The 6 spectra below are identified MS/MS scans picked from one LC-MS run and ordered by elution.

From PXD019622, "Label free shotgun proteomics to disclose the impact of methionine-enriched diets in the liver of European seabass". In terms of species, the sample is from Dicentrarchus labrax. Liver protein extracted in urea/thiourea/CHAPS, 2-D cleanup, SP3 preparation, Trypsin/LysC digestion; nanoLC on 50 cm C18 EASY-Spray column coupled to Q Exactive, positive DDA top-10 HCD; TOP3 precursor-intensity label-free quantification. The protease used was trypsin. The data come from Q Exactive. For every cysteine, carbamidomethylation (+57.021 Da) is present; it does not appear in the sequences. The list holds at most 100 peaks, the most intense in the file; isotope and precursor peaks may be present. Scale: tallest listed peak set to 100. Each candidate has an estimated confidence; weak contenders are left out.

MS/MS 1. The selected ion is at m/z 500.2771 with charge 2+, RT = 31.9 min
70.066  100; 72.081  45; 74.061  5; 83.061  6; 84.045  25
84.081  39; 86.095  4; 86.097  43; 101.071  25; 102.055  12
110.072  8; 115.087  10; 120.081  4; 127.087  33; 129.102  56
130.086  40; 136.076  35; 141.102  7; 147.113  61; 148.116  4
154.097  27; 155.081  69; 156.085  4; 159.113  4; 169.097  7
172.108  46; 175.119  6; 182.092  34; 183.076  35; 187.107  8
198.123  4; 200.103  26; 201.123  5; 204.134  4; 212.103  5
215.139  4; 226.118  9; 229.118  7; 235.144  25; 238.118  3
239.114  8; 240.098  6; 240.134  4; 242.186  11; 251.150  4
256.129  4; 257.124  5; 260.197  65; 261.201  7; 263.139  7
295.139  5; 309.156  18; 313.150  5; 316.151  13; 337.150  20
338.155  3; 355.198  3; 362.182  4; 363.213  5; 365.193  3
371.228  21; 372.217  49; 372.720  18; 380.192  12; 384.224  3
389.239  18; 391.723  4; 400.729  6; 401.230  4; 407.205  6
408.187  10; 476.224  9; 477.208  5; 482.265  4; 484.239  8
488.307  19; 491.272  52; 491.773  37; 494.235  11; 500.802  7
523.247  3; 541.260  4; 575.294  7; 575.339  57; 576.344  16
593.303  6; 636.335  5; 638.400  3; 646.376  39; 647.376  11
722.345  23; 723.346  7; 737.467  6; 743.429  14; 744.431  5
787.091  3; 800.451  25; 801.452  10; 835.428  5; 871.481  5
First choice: QAGPASVELK
Assignment confidence: very strong, 99%
Precursor mass error: -0.0 ppm
Fragment annotation:
70.066	immonium P
72.081	immonium V
84.045	immonium E-H2O
84.081	immonium K-NH3
86.097	immonium L/I
101.071	a_1
102.055	immonium E
127.087	internal-GP-CO
129.102	y_1-H2O
130.086	y_1-NH3
141.102	internal-PA-CO
147.113	y_1
148.116	y_1 isotope
155.081	internal-GP
156.085	internal-GP isotope
159.113	internal-SV-CO
169.097	internal-PA
172.108	a_2
182.092	b_2-H2O
183.076	b_2-NH3
187.107	internal-SV
200.103	b_2
201.123	internal-VE-CO
226.118	internal-AGP
229.118	internal-VE
238.118	internal-PAS-H2O
239.114	b_3-H2O
240.098	b_3-NH3
242.186	y_2-H2O
256.129	internal-PAS
257.124	b_3
260.197	y_2
261.201	y_2 isotope
313.150	internal-GPAS
316.151	internal-SVE
337.150	b_4-NH3
338.155	b_4-NH3 isotope
355.198	internal-PASV
363.213	y_7-H2O(2+)
371.228	y_3-H2O
372.217	y_7(2+)
372.720	y_7(2+) isotope
389.239	y_3
391.723	y_8-H2O(2+)
400.729	y_8(2+)
401.230	y_8(2+) isotope
407.205	b_5-H2O
408.187	b_5-NH3
484.239	internal-PASVE
488.307	y_4
491.272	p-H2O(2+)
491.773	p-H2O(2+) isotope
494.235	b_6-H2O
575.339	y_5
576.344	y_5 isotope
593.303	b_7-H2O
646.376	y_6
647.376	y_6 isotope
722.345	b_8-H2O
723.346	b_8-H2O isotope
743.429	y_7
744.431	y_7 isotope
800.451	y_8
801.452	y_8 isotope
835.428	b_9-H2O
871.481	y_9

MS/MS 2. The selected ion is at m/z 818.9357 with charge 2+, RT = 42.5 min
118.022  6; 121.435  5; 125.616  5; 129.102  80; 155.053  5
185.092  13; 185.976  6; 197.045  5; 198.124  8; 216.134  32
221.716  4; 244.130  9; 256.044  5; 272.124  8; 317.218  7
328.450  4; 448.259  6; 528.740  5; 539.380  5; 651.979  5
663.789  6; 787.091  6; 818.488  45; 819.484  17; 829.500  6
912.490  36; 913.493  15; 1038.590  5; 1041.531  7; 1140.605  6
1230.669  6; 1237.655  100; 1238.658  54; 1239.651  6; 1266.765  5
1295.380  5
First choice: (+42.01)-AASKPVEPQSGTGLPR
Assignment confidence: strong, 90%
Precursor mass error: -0.7 ppm
Fragment annotation:
185.092	b_2
198.124	internal-SK-H2O
216.134	internal-SK
244.130	a_3
272.124	b_3
912.490	y_9
913.493	y_9 isotope
1041.531	y_10
1140.605	y_11
1237.655	y_12
1238.658	y_12 isotope
1239.651	y_12 2nd isotope

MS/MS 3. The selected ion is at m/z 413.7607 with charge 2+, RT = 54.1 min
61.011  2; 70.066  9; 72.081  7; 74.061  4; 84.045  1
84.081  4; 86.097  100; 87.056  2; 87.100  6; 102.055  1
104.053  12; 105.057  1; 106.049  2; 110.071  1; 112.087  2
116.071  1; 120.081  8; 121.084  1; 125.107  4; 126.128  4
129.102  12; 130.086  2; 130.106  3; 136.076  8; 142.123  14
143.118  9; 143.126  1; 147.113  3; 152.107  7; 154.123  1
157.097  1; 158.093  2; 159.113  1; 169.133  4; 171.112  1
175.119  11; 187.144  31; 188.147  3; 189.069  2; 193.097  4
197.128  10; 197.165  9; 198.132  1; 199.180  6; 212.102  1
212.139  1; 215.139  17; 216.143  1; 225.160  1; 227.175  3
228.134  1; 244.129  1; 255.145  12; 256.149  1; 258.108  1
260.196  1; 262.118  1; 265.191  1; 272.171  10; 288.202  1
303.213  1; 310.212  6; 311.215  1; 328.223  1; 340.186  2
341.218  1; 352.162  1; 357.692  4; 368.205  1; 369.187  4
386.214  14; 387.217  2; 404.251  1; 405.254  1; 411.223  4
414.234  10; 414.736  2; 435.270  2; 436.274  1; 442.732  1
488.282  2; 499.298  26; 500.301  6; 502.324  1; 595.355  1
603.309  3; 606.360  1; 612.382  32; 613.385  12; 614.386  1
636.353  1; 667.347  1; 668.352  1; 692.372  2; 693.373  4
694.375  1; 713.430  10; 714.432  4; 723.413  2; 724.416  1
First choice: LTLLNPR
Assignment confidence: very strong, 99%
Precursor mass error: -0.5 ppm
Fragment annotation:
70.066	immonium P
74.061	immonium T
86.097	immonium L/I
87.056	immonium N
87.100	immonium L/I isotope
112.087	immonium R-NH3
158.093	y_1-NH3
175.119	y_1
187.144	a_2
188.147	a_2 isotope
197.128	b_2-H2O
198.132	b_2-H2O isotope
199.180	internal-LL-CO
212.102	internal-NP
215.139	b_2
216.143	b_2 isotope
227.175	internal-LL
228.134	internal-LN
255.145	y_2-NH3
256.149	y_2-NH3 isotope
272.171	y_2
310.212	b_3-H2O
311.215	b_3-H2O isotope
328.223	b_3
341.218	internal-LLN
368.205	y_3-H2O
369.187	y_3-NH3
386.214	y_3
387.217	y_3 isotope
499.298	y_4
500.301	y_4 isotope
595.355	y_5-NH3
612.382	y_5
613.385	y_5 isotope
614.386	y_5 2nd isotope
713.430	y_6
714.432	y_6 isotope

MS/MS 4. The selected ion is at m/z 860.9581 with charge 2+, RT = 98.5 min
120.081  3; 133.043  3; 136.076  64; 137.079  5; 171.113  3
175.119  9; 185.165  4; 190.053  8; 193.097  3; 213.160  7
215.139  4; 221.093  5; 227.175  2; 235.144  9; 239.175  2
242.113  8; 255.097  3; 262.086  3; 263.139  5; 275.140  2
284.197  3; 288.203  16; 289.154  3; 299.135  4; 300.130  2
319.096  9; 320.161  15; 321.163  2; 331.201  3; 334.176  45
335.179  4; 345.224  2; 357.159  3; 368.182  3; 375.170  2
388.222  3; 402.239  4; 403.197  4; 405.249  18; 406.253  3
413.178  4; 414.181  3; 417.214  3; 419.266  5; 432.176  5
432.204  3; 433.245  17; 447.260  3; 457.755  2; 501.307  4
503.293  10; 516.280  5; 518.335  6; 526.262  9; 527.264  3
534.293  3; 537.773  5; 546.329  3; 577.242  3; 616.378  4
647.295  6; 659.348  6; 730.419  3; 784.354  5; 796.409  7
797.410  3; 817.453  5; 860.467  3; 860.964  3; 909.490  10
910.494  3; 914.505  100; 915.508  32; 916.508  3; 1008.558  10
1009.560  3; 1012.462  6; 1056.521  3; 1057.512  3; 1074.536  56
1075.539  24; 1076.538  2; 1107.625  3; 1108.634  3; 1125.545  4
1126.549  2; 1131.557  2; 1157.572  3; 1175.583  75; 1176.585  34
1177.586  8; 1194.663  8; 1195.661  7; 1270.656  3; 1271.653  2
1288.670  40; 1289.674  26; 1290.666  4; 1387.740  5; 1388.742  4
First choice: LGYVLTCPSNLGTGLR
Assignment confidence: very strong, 99%
Precursor mass error: +2.2 ppm
Fragment annotation:
133.043	immonium C(cam)
136.076	immonium Y
137.079	immonium Y isotope
171.113	b_2
175.119	y_1
185.165	internal-VL-CO
193.097	internal-GY-CO
213.160	internal-VL
215.139	internal-LT
221.093	internal-GY
235.144	internal-YV-CO
262.086	internal-TC
263.139	internal-YV
288.203	y_2
299.135	internal-PSN
320.161	internal-GYV
321.163	internal-GYV isotope
334.176	b_3
335.179	b_3 isotope
345.224	y_3
357.159	internal-LTC-H2O
375.170	internal-LTC
405.249	a_4
406.253	a_4 isotope
433.245	b_4
457.755	y_9(2+)
503.293	y_5
518.335	a_5
537.773	y_10(2+)
546.329	b_5
616.378	y_6
730.419	y_7
817.453	y_8
914.505	y_9
915.508	y_9 isotope
916.508	y_9 2nd isotope
1056.521	y_10-H2O
1057.512	y_10-NH3
1074.536	y_10
1075.539	y_10 isotope
1076.538	y_10 2nd isotope
1157.572	y_11-H2O
1175.583	y_11
1176.585	y_11 isotope
1177.586	y_11 2nd isotope
1270.656	y_12-H2O
1271.653	y_12-H2O isotope
1288.670	y_12
1289.674	y_12 isotope
1290.666	y_12 2nd isotope
1387.740	y_13
1388.742	y_13 isotope

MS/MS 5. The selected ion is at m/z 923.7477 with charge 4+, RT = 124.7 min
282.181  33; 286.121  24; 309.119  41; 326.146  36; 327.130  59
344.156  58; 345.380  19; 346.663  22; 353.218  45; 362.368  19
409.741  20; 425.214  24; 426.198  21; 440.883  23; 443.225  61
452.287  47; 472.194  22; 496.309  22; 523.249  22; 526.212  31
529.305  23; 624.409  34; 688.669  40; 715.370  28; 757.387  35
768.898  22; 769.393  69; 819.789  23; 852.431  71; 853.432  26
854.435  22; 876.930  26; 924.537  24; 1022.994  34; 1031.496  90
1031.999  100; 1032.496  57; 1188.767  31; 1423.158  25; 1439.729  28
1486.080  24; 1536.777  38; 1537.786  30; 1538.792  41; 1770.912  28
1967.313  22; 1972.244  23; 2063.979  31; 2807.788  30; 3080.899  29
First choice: QSQVPLAAVIKPLATLPPDESPPYLVDHGESGPIR
Assignment confidence: strong, 90%
Precursor mass error: -0.1 ppm
Fragment annotation:
282.181	internal-PLA
326.146	b_3-H2O
327.130	b_3-NH3
344.156	b_3
353.218	internal-PLAA
425.214	b_4-H2O
426.198	b_4-NH3
443.225	b_4
452.287	internal-PLAAV
496.309	internal-PLATL
523.249	b_5-NH3
526.212	internal-PPDES
529.305	y_5
715.370	y_7
768.898	y_14(2+)
852.431	y_8
853.432	y_8 isotope
854.435	y_8 2nd isotope
876.930	y_16(2+)
1031.496	y_19(2+)
1031.999	y_19(2+) isotope
1032.496	y_19(2+) 2nd isotope
1439.729	y_13
1536.777	y_14
1537.786	y_14 isotope
1538.792	y_14 2nd isotope

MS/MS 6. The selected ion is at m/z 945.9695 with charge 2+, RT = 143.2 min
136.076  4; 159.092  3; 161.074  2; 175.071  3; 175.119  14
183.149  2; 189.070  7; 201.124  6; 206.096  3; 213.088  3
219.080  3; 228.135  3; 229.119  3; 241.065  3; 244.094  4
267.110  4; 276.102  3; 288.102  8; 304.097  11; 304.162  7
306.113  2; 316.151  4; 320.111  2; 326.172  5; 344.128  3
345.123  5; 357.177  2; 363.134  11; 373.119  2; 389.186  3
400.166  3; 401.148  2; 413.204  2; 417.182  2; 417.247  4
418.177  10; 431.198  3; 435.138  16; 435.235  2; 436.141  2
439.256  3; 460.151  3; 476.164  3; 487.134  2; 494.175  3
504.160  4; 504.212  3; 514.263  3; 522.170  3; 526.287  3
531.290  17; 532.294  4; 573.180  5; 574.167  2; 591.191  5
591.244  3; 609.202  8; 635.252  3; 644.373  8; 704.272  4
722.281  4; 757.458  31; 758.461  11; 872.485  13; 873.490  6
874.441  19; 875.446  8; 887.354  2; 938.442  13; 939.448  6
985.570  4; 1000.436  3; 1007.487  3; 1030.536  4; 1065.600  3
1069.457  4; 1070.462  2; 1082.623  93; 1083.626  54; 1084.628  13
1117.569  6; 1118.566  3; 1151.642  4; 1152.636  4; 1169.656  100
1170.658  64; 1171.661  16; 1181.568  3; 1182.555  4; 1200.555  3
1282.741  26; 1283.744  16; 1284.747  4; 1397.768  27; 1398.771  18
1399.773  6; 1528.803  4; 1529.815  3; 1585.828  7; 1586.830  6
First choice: SSMGMDISPIDLINIER
Assignment confidence: very strong, 99%
Precursor mass error: +0.9 ppm
Fragment annotation:
161.074	internal-MG-CO
175.071	b_2
175.119	y_1
189.070	internal-MG
201.124	internal-IS
219.080	internal-SM
228.135	internal-IN
229.119	internal-DI
276.102	internal-SMG
288.102	b_3-H2O
304.097	internal-GMD
304.162	y_2
306.113	b_3
316.151	internal-DIS
320.111	internal-MGM
326.172	internal-PID
345.123	b_4-H2O
357.177	internal-NIE
363.134	b_4
413.204	internal-DISP
417.182	internal-GMDI
417.247	y_3
435.138	internal-MGMD
436.141	internal-MGMD isotope
439.256	internal-PIDL
476.164	b_5-H2O
494.175	b_5
514.263	y_4-NH3
531.290	y_4
532.294	y_4 isotope
591.191	b_6-H2O
609.202	b_6
644.373	y_5
704.272	b_7-H2O
722.281	b_7
757.458	y_6
758.461	y_6 isotope
872.485	y_7
873.490	y_7 isotope
985.570	y_8
1065.600	y_9-NH3
1082.623	y_9
1083.626	y_9 isotope
1084.628	y_9 2nd isotope
1151.642	y_10-H2O
1152.636	y_10-NH3
1169.656	y_10
1170.658	y_10 isotope
1171.661	y_10 2nd isotope
1282.741	y_11
1283.744	y_11 isotope
1284.747	y_11 2nd isotope
1397.768	y_12
1398.771	y_12 isotope
1399.773	y_12 2nd isotope
1528.803	y_13
1529.815	y_13 isotope
1585.828	y_14
1586.830	y_14 isotope